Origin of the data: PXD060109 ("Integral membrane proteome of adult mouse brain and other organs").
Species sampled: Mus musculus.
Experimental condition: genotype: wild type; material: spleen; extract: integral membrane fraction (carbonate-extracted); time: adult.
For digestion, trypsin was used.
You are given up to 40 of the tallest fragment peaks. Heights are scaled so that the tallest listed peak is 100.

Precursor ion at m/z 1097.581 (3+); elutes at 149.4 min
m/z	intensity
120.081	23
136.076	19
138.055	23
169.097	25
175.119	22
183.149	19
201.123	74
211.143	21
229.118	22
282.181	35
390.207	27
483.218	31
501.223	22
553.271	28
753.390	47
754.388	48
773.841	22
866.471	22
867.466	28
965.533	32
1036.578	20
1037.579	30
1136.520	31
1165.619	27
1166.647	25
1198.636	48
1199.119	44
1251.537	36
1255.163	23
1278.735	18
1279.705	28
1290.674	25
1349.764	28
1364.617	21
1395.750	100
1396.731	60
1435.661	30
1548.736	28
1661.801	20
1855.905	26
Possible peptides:
1) DLGGSAPLAIGLSVALGHLLAIDYT(+27.99)GC(+57.02)GINPAR (prob. 35%)
Observed mass: 3289.721 Da
Matched peaks: 175.119 (y1), 1136.520 (y10), 1251.537 (y11), 1364.617 (y12), 1435.661 (y13), 1548.736 (y14), 1661.801 (y15), 1855.905 (y17), 1198.636 (y23^2+), 1255.163 (y24^2+), 1290.674 (y25^2+), 1395.750 (y27^2+), 229.118 (b2), 501.223 (b6), 483.218 (b6-H2O), 201.123 (a2), 169.097 (AP internal), 183.149 (PL-CO internal), 211.143 (PL internal), 282.181 (APL internal), 136.076 (imm(Y))